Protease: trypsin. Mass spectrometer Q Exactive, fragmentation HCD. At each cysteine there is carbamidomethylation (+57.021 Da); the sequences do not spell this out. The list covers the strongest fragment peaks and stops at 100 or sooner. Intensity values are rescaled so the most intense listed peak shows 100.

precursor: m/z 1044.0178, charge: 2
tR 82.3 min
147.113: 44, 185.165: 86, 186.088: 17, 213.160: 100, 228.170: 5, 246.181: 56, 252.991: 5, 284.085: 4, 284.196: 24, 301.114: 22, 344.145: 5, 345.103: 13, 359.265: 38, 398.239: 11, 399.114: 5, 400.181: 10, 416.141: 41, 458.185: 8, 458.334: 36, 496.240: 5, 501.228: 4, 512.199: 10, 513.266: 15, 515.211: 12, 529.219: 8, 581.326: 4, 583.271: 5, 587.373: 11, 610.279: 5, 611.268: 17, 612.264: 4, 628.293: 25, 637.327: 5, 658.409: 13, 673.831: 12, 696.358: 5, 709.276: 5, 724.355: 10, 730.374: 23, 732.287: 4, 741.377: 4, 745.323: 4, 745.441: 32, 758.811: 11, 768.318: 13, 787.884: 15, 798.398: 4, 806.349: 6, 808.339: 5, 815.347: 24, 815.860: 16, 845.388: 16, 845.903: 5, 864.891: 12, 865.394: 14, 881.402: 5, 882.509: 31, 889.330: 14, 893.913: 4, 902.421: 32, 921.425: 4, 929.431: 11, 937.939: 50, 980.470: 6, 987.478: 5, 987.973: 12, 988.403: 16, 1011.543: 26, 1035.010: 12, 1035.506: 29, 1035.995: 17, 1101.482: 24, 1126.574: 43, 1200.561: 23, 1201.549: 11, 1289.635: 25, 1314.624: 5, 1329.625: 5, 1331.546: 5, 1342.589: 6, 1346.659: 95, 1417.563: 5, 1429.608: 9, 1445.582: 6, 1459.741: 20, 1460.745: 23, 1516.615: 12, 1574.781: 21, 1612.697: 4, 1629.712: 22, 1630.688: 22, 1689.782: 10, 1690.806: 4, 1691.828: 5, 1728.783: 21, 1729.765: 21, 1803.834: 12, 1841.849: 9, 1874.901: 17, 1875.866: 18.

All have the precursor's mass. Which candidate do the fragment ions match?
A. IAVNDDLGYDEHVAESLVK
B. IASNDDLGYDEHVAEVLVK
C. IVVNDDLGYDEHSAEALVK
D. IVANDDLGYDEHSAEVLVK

D: IVANDDLGYDEHSAEVLVK. The b and y ions that match come to 30 for A, 15 for B, 11 for C and 37 for D.

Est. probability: 99%
Annotation: {"y1": 147.113, "y2": 246.181, "y3": 359.265, "y4": 458.334, "y5": 587.373, "y6": 658.409, "y7": 745.441, "y8": 882.509, "y9": 1011.543, "y10": 1126.574, "y11": 1289.635, "y12": 1346.659, "y12++": 673.831, "y13": 1459.741, "y13++": 730.374, "y14": 1574.781, "y14++": 787.884, "y15": 1689.782, "y16": 1803.834, "y16++": 902.421, "y17++": 937.939, "y18++": 987.478, "b2": 213.160, "b3": 284.196, "b4": 398.239, "b5": 513.266, "b6": 628.293, "b7": 741.377, "b8": 798.398, "b12": 1342.589, "b13": 1429.608, "b15": 1629.712, "b15++": 815.347, "b16": 1728.783, "b16++": 864.891, "b17": 1841.849, "b17++": 921.425, "y2-H2O": 228.170, "y12-NH3": 1329.625, "y16-NH3++": 893.913, "y17-NH3++": 929.431, "b5-NH3": 496.240, "b6-H2O": 610.279, "b6-NH3": 611.268, "b7-NH3": 724.355, "b15-H2O++": 806.349, "a2": 185.165, "parent-H2O++": 1035.010, "parent-NH3++": 1035.506, "internal AN": 186.088, "internal AND": 301.114, "internal DDL": 344.145, "internal NDD": 345.103, "internal VAND": 400.181, "internal ANDD": 416.141, "internal NDDL": 458.185, "b16++ M+1": 865.394, "y13 M+1": 1460.745}